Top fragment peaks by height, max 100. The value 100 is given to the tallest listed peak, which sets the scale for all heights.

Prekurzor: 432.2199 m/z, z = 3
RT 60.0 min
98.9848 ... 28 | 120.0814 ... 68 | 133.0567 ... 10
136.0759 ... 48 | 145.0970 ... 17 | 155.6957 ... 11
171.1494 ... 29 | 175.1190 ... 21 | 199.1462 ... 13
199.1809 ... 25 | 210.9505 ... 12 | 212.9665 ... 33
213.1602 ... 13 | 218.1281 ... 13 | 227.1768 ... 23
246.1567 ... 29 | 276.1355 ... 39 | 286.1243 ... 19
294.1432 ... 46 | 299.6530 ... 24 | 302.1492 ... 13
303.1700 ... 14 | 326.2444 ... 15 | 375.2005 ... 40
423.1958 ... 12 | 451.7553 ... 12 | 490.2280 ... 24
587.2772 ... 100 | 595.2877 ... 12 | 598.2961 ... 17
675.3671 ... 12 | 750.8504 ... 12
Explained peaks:
- y5, 587.2772
- immonium F, 120.0814
- y5 2+, 294.1432
- y3, 375.2005
- internal FQ, 276.1355
- y2, 246.1567
- y4, 490.2280
- y1, 175.1190
- a2, 145.0970
- b3-H2O, 302.1492
- b5, 595.2877
Rank 1: ATFQFLPDEAR, 99%
Elemental formula: C59H87N15O18 | Theoretical neutral mass: 1293.6354 Da | Precursor neutral mass: 1293.638 Da

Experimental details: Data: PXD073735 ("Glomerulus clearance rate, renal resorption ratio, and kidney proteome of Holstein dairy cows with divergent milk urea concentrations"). Species sampled: Bos taurus. Experimental condition: strain: German Holstein; material: kidney cortex and medulla; medium: total mixed ration, 15% crude protein. The enzyme used for digestion was trypsin. The mass spectrometer was Q Exactive HF.